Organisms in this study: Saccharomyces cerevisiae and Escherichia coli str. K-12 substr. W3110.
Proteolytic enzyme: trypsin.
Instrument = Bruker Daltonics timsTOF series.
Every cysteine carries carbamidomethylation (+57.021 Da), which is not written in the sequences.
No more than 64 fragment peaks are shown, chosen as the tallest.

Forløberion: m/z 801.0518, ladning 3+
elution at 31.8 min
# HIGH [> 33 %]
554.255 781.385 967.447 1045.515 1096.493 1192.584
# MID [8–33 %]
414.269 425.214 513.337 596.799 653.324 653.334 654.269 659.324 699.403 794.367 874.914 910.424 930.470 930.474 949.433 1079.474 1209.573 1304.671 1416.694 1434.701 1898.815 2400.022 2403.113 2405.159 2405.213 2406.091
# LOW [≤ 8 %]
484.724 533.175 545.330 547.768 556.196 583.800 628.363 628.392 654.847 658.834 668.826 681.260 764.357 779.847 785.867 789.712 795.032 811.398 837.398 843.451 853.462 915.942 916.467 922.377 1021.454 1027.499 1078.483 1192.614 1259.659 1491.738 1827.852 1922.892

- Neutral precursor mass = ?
  Using (m/z − 1.00728) × 3, the mass is 2400.134 Da.

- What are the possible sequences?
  {"KATIVN(deam)AGSSDFLEGEQVEYSR": "99%"}

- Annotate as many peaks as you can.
  414.269 -> b(4) | 425.214 -> y(3) | 513.337 -> b(5) | 554.255 -> y(4) | 596.799 -> b(12)²⁺ | 628.363 -> b(6) | 653.324 -> y(5) | 653.334 -> b(13)²⁺ | 699.403 -> b(7) | 764.357 -> y(6)-NH3 | 779.847 -> y(13)²⁺ | 781.385 -> y(6) | 843.451 -> b(9) | 874.914 -> b(17)²⁺ | 910.424 -> y(7) | 915.942 -> b(18)-NH3²⁺ | 930.474 -> b(10) | 949.433 -> y(8)-H2O | 967.447 -> y(8) | 1027.499 -> b(11)-H2O | 1045.515 -> b(11) | 1078.483 -> y(9)-H2O | 1079.474 -> y(9)-NH3 | 1096.493 -> y(9) | 1192.584 -> b(12) | 1209.573 -> y(10) | 1416.694 -> b(14)-H2O | 1434.701 -> b(14) | 1491.738 -> b(15)

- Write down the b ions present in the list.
  b4, b5, b6, b7, b9, b10, b11, b12, b13, b14, b15 and b17.

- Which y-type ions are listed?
  y3, y4, y5, y6, y7, y8, y9, y10 and y13.

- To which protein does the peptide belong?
  DNA-directed RNA polymerase subunit beta' (rpoC, P0A8T8, Escherichia coli), residues 1263 to 1284.